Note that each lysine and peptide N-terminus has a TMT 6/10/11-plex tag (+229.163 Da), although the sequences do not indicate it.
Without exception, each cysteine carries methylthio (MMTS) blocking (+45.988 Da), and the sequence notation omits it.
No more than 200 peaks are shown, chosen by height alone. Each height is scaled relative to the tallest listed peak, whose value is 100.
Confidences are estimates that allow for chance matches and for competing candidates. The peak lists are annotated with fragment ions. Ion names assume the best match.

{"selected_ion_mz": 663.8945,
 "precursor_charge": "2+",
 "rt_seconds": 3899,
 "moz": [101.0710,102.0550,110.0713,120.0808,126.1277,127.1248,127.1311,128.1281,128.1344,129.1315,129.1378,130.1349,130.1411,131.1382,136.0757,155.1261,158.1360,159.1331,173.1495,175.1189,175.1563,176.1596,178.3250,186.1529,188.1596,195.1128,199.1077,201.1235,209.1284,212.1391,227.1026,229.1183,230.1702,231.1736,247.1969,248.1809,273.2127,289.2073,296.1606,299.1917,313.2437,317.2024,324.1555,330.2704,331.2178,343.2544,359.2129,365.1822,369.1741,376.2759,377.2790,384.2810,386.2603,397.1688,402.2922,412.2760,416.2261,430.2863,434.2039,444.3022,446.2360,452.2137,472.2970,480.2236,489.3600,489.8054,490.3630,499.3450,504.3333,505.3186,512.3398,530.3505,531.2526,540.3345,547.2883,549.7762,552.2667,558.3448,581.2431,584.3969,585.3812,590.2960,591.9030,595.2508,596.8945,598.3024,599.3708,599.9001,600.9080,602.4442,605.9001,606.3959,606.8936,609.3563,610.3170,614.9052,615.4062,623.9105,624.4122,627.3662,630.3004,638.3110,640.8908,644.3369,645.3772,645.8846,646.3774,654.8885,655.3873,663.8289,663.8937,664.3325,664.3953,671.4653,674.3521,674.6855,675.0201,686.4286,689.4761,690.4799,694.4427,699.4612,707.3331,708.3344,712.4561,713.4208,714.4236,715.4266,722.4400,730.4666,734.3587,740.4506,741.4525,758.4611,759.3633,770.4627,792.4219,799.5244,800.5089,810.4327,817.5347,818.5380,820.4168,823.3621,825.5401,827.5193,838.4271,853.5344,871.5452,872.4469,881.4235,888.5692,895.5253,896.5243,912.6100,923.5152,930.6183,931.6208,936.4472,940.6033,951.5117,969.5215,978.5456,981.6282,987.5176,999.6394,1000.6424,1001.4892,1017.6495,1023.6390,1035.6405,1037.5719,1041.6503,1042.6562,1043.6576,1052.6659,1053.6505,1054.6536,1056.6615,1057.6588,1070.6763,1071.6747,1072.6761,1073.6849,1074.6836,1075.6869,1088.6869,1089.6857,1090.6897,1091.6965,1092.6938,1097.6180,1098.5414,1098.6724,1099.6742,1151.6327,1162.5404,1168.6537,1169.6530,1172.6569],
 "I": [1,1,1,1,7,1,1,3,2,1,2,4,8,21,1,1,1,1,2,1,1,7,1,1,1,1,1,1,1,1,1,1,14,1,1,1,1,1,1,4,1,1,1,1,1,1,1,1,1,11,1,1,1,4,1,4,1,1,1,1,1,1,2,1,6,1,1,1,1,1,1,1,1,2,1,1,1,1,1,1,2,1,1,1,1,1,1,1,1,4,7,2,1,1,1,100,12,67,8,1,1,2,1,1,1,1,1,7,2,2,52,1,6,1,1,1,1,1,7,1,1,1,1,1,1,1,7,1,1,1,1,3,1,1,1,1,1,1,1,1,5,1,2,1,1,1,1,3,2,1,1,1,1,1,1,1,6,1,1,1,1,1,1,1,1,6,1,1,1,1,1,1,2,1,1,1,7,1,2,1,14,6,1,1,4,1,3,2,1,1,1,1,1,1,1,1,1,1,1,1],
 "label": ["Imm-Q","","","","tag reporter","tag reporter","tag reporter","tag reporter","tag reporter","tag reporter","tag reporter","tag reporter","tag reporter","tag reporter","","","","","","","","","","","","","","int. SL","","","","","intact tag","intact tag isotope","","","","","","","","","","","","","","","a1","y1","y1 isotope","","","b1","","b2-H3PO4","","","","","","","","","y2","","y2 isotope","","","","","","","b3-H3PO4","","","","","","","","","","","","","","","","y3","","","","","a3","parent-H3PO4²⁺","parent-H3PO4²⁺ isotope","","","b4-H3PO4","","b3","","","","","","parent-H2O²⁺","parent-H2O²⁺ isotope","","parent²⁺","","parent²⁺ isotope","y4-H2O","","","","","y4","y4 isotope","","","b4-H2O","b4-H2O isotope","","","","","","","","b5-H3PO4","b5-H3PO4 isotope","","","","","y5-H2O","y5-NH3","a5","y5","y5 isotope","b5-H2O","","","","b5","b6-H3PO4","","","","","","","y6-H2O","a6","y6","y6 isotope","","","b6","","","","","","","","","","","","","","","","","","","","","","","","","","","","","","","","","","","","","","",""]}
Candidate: S[Phospho]LQSLLK
Certainty: almost certain, 99%
Monoisotopic mass: 1325.7725 Da; Bond coverage: 6 of 6; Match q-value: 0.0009; Protein match: Myosin-7 (Myh7, Q91Z83); Residues: 1645-1651; Organism: Mus musculus; Observed mass: 1325.774 Da

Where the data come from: Biological source: Mus musculus. The sample: strain: C57BL/6J; material: quadriceps muscle; extract: TiO2 phosphopeptide enrichment (acetyl-lysine flow-through); sex: male; mixed groups: young, aged, aged + Corylin, pooled reference. Digestion was done with trypsin. The data come from Orbitrap Fusion Lumos.